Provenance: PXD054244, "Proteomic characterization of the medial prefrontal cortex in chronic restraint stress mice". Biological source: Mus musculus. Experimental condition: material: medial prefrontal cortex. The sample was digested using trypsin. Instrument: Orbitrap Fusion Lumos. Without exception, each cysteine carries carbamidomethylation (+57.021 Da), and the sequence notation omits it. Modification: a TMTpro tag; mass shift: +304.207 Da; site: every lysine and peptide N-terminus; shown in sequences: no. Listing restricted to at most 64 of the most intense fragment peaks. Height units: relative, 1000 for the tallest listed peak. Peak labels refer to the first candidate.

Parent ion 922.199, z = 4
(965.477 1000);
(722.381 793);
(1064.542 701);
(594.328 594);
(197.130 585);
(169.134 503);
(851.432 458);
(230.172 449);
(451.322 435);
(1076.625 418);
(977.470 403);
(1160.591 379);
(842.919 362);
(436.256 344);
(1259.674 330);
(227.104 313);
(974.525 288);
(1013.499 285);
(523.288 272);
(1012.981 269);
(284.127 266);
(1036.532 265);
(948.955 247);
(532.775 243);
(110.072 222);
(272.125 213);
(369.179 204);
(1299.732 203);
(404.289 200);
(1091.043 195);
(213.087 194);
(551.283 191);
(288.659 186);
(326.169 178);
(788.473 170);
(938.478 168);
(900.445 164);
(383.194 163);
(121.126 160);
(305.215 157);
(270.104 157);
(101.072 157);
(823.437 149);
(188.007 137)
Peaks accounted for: {"immonium Q": 101.072, "internal VP-CO": 169.134, "internal VP": 197.130, "internal PD": 213.087, "intact tag": 305.215, "b1": 436.256, "y1": 451.322, "b2": 523.288, "b3": 594.328, "b4": 722.381, "a5": 823.437, "y11^2+": 842.919, "b5": 851.432, "y12^2+": 900.445, "y13^2+": 948.955, "b6": 965.477, "y14^2+": 977.470, "y15^2+": 1012.981, "b7": 1064.542, "y6": 1076.625, "y17^2+": 1091.043}
Top candidate: MSAQENVPVMNGVAGPDSEDYNPWADRK (90%)
Chemical formula: C146[13C]14H247N39[15N]4O52S2
Calculated monoisotopic mass: 3684.7798 Da
Bond coverage: 15 of 27
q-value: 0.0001
Protein's organism: Mus musculus
Precursor neutral mass: 3684.767 Da
Order taken from the database: P8-N11, G12-V13, S18-N22, P23-R27